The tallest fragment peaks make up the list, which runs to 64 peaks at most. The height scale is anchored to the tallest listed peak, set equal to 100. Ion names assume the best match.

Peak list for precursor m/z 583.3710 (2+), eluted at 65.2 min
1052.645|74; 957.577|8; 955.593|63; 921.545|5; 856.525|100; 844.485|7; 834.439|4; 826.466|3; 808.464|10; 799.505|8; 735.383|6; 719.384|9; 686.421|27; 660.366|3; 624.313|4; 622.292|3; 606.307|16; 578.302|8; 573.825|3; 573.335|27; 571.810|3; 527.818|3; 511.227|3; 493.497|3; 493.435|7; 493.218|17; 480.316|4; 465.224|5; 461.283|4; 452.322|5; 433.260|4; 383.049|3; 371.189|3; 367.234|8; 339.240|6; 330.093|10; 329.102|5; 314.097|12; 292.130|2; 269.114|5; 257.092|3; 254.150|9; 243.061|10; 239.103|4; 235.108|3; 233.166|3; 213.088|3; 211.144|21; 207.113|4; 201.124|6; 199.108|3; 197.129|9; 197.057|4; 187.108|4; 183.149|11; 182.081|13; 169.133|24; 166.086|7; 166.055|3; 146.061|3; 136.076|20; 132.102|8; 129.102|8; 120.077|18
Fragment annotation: 856.525 -> y8+ | 1052.645 -> y10+ | 955.593 -> y9+ | 686.421 -> y6+ | 573.335 -> y5+ | 169.133 -> int PV-CO | 211.144 -> b2+ | 183.149 -> a2+ | 197.129 -> int PV | 254.150 -> int PVG | 367.234 -> b4+ | 799.505 -> y7+ | 132.102 -> y1+ | 339.240 -> a4+ | 452.322 -> a5+ | 921.545 -> b9+ | 461.283 -> b9++ | 480.316 -> b5+
Rank 1: IPVGLLGRDIL (confidence 0.99)
Formula: C54H96N14O14
Backbone bonds with an ion: 8 of 10
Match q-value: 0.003
From protein: Probable ATP-dependent RNA helicase DDX59 (DDX59, Q5T1V6)
Location: 234-244
Species: Homo sapiens
Measured neutral mass: 1164.727 Da

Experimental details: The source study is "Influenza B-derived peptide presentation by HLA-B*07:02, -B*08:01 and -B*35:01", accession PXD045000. Source organism: Homo sapiens. Sample details: strain: C1R.B*35:01; material: B-lymphoblastoid cells; genotype: transfected with HLA-B*35:01; treatment: uninfected; extract: HLA class I peptides immunopurified with W6/32 antibody; fraction: pool 9. Data were acquired on peptides that had not been treated with a protease. MS used: Q Exactive.